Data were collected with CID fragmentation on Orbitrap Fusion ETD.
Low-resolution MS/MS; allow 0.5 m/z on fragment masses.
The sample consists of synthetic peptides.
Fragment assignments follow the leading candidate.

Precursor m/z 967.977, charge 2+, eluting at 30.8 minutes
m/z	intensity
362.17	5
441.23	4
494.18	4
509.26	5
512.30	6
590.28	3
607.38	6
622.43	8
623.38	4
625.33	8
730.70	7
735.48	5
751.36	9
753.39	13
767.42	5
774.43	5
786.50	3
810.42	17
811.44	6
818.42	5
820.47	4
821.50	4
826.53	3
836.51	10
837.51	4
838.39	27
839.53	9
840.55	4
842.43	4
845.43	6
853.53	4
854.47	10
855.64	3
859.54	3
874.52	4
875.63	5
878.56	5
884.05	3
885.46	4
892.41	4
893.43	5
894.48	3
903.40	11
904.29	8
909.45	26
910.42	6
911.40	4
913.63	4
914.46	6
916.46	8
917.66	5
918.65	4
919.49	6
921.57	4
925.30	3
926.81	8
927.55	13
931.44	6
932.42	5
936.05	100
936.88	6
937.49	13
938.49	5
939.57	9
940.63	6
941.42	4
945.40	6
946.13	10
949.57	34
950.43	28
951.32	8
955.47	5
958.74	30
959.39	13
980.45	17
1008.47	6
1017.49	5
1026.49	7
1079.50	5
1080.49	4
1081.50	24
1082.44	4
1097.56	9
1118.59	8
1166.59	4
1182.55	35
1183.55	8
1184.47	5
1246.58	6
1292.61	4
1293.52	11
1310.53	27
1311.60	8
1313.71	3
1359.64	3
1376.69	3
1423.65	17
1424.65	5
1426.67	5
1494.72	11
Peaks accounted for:
362.17 y(3)
509.26 y(4)
622.43 y(5)
751.36 y(6)
838.39 y(7)
909.45 y(8)
980.45 y(9)
1081.50 y(10)
1182.55 y(11)
1310.53 y(12)
1423.65 y(13)
1494.72 y(14)
919.49 y(18)++
441.23 b(5)
512.30 b(6)
625.33 b(7)
753.39 b(8)
854.47 b(9)
955.47 b(10)
1026.49 b(11)
1097.56 b(12)
1313.71 b(14)
1426.67 b(15)
820.47 y(7)-H2O
892.41 y(8)-NH3
1292.61 y(12)-H2O
1293.52 y(12)-NH3
494.18 b(6)-H2O
607.38 b(7)-H2O
836.51 b(9)-H2O
937.49 b(10)-H2O
1008.47 b(11)-H2O
1079.50 b(12)-H2O
1166.59 b(13)-H2O
958.74 parent-H2O++
623.38 y(5) iso1
839.53 y(7) iso1
855.64 b(9) iso1
910.42 y(8) iso1
1082.44 y(10) iso1
1183.55 y(11) iso1
1311.60 y(12) iso1
1424.65 y(13) iso1
Shortlist:
1. PAGSQALQTTAASELM(+15.99)SQK - near certain
Chemical formula: C79H135N23O31S
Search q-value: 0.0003
Neutral mass: 1933.939 Da
Order not fixed by the main ion series: A2-Q5, S17-K19